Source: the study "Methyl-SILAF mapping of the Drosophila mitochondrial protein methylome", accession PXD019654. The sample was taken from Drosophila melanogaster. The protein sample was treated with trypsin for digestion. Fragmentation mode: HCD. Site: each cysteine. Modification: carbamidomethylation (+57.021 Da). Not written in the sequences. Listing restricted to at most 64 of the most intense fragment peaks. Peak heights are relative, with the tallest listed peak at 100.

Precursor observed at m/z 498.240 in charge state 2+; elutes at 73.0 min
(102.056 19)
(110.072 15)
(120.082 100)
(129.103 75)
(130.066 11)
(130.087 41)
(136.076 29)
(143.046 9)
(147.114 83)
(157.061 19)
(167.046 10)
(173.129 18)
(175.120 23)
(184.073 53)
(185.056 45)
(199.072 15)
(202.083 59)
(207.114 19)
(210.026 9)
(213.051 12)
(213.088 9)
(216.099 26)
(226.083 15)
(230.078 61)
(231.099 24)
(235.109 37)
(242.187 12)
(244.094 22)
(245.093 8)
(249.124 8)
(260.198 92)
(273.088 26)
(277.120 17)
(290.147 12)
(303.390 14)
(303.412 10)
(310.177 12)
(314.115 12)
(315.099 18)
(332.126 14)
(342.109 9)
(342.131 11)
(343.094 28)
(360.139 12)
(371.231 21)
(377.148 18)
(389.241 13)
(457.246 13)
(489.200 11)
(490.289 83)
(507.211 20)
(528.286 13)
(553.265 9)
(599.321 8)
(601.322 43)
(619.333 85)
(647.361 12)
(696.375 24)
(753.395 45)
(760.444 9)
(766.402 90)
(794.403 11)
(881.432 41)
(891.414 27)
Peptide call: NDFETEIK (0.99)
Modifications: none; Bonds covered: 7 of 7; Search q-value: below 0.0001; Protein match: Sphingosine-1-phosphate lyase (Sply, Q9V7Y2); Organism: Drosophila melanogaster; Order not shown by the fragments: none
Assigned peaks:
147.114,y1
260.198,y2
389.241,y3
490.289,y4
619.333,y5
766.402,y6
881.432,y7
230.078,b2
377.148,b3
129.103,y1-H2O
130.087,y1-NH3
242.187,y2-H2O
371.231,y3-H2O
601.322,y5-H2O
213.051,b2-NH3
202.083,a2
213.088,int(ET-H2O)
231.099,int(ET)
249.124,int(FE-CO)
277.120,int(FE)
342.131,int(ETE-H2O)
360.139,int(ETE)
507.211,int(FETE)
102.056,imm E
120.082,imm F
Apparently also in the isolation window: NEGPAAFYK/2 at m/z 498.75, with b2 244.094, y2 310.177, y3 457.246, y4 528.286, y5 599.321, y6 696.375, y7 753.395